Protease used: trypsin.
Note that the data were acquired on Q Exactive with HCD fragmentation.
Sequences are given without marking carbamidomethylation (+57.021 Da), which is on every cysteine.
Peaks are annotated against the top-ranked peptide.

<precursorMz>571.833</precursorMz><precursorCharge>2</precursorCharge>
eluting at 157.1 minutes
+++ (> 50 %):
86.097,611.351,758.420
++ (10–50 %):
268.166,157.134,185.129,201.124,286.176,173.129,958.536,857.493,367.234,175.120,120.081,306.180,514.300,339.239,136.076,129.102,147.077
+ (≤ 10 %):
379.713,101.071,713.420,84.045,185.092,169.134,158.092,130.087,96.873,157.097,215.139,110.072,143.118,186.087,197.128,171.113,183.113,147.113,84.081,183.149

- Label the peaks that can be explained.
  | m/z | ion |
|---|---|
| 175.12 | y1 +R |
| 514.30 | y4 +PIE |
| 611.35 | y5 +P |
| 306.18 | y5^2 |
| 758.42 | y6 +F |
| 379.71 | y6^2 |
| 857.49 | y7 +V |
| 958.54 | y8 +T |
| 185.13 | b2 +AL |
| 286.18 | b3 +T |
| 158.09 | y1-17 |
| 268.17 | b3-18 |
| 367.23 | b4-18 |
| 157.13 | a2 |
| 173.13 | internal TV-28 |
| 183.11 | internal TV-18 |
| 197.13 | internal LT-18 |
| 201.12 | internal TV |
| 215.14 | internal LT |
| 84.05 | imm(E-18) |
| 86.10 | imm(L/I) |
| 120.08 | imm(F) |

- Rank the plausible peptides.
  ALTVFPPIER - 99%

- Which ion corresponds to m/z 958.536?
  The annotation at m/z 958.536 is y8, which stands for the last 8 residues (TVFPPIER), charge 1+.

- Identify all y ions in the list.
  y1, y4, y5, y6, y7 and y8.